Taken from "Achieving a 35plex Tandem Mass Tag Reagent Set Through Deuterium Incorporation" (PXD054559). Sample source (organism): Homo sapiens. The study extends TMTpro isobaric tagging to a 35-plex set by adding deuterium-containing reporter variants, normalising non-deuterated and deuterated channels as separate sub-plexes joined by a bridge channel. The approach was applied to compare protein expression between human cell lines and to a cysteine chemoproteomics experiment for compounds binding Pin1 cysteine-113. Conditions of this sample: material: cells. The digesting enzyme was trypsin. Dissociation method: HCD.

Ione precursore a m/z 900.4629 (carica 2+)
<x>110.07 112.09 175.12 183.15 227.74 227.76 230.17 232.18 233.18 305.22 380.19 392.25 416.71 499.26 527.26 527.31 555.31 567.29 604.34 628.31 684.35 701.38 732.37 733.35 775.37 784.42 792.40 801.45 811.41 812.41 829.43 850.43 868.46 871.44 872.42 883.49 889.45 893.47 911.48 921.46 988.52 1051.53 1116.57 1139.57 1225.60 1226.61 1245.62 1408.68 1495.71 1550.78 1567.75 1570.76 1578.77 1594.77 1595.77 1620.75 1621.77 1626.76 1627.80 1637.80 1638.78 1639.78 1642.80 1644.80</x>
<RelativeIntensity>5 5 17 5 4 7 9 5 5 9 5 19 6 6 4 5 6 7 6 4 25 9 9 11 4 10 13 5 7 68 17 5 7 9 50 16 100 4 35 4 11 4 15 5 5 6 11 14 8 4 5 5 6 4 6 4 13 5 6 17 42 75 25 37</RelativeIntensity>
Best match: (tmtpro)-SYEQVPPQGFTSR - almost certain
PTMs: a TMTpro tag on the N-terminus
Calculated mass: 1798.9175 Da
Precursor mass error: -3.4 ppm
Protein match: Tight junction protein 1 (TJP1, Q07157)
Protein positions: 1198-1210
Observed mass: 1798.911 Da
Stretches of unproven order: P7-Q8, G9-S12
Interpreted peaks:
  112.09 imm(R-NH3)
  175.12 y1
  305.22 tag ion
  380.19 internal PPQG
  392.25 b1
  527.26 internal PPQGF
  527.31 a2
  555.31 b2
  567.29 y5
  628.31 internal PPQGFT
  684.35 b3
  775.37 y7-NH3
  784.42 a4
  792.40 y7
  812.41 b4
  871.44 y8-H2O
  872.42 y8-NH3
  883.49 a5
  889.45 y8
  893.47 b5-H2O
  911.48 b5
  988.52 y9
  1116.57 y10
  1245.62 y11
  1408.68 y12